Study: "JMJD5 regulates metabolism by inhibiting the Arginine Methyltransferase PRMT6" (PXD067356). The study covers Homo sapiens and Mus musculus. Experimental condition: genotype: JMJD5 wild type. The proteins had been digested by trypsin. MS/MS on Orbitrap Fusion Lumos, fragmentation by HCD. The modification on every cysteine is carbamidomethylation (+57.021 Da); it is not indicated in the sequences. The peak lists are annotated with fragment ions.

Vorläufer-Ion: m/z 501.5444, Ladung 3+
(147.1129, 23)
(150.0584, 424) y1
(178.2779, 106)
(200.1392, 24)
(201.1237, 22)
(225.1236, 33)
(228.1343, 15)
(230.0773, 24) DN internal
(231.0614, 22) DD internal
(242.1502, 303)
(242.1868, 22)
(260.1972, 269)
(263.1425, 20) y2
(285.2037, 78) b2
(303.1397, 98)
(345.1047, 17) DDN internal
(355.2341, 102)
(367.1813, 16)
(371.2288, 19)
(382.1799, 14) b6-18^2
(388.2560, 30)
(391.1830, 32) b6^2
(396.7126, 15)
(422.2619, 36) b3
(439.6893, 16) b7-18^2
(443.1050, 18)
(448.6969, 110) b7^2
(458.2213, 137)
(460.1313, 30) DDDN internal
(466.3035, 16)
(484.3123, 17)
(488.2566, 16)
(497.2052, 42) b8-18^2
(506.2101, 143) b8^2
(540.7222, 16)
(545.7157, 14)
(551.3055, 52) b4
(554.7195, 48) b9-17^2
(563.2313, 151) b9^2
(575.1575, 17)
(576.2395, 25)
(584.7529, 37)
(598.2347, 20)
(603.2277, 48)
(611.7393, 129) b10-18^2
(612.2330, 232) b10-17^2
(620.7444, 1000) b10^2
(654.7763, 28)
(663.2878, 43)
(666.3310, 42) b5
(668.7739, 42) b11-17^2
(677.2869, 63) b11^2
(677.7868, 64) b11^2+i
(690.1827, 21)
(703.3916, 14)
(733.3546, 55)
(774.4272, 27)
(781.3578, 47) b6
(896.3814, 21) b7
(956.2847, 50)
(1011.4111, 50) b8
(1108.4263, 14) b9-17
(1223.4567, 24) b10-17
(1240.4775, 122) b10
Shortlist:
  RKHEDDDDNDIM (0.99)
Mods: none
Molecular formula: C58H91N19O26S
Theoretical neutral mass: 1501.6103 Da
Mass error: +0.7 ppm
Bond coverage: 10 of 11
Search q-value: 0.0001
Protein: Transcription initiation factor TFIID subunit 9B (TAF9B, Q9HBM6)
Position in protein: 240-251
Protein's organism: Homo sapiens
Precursor neutral mass: 1501.611 Da
Residues whose order the peaks leave open: R1-K2